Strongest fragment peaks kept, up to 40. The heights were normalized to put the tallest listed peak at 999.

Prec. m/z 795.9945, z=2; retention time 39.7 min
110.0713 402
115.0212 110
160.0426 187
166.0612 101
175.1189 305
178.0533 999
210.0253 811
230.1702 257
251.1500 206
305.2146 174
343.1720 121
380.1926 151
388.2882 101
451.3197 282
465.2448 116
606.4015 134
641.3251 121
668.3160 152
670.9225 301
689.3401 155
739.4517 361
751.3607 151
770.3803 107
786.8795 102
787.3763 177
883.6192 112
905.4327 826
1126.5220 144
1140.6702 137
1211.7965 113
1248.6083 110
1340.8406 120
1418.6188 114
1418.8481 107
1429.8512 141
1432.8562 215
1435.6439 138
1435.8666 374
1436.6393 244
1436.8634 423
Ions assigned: 451.3197 is y1 | 883.6192 is y2 | 1211.7965 is y5 | 606.4015 is y5^2+ | 1340.8406 is y6 | 670.9225 is y6^2+ | 739.4517 is y7^2+ | 251.1500 is b2 | 380.1926 is b3 | 1140.6702 is b7 | 110.0713 is H immonium | 305.2146 is intact tag
Best match: IHETNLK[+304.2071]K[+304.2071] (confident)
Chemical formula: C59[13C]14H125N15[15N]4O19; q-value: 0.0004

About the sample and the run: The study covers Acyrthosiphon pisum and Mus musculus. Sample details: material: tissue membrane protein fraction (pooled TMT mix of six tissues); tmt channels: kidney, heart, brain, liver, brown adipose tissue, white adipose tissue (2 replicates each), tissue mixture; extract: SDC-ACE enriched de-palmitoylated peptides; method: TMTpro labelling, high pH RP fractionation, Orbitrap Exploris 480, HCD; fraction: high pH fraction 05. Peptides were generated by digestion with trypsin. The method of fragmentation was HCD.